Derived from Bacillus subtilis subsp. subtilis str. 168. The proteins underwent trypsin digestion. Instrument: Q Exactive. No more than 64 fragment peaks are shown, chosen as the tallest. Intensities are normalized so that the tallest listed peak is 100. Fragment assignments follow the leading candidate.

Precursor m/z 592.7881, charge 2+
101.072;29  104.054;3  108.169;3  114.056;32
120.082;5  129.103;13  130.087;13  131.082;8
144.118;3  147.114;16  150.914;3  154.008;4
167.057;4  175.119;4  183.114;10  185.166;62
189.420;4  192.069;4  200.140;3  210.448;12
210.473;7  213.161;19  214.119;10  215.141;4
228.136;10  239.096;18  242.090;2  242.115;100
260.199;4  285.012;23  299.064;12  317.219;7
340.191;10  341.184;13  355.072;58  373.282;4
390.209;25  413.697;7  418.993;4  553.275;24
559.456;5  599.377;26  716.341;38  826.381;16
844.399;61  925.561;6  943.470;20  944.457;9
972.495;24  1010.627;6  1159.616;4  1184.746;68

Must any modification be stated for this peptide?
Yes, it has acetylation on the N-terminus.

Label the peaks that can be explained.
y(1) +R 175.119; y(4) +GTG 390.209; y(5) +Y 553.275; y(6) +Y 716.341; y(7) +Q 844.399; y(8) +V 943.470; b(1) +(ac)-A 114.056; b(2) +Q 242.115; b(3) +V 341.184; y(7)-18 826.381; y(7)-18^2+ 413.697; a(2) 214.119; imm(Q) 101.072

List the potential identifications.
(ac)-AQVQYYGTGR, probability 99%

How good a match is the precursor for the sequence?
Expected m/z 592.7884; deviation -0.5 ppm.

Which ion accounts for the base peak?
m/z 242.115 corresponds to b(2), i.e. the first 2 residues (AQ), charge 1+.

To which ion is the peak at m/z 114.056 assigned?
The signal at m/z 114.056 is annotated b(1): the first residue (A), charge 1+.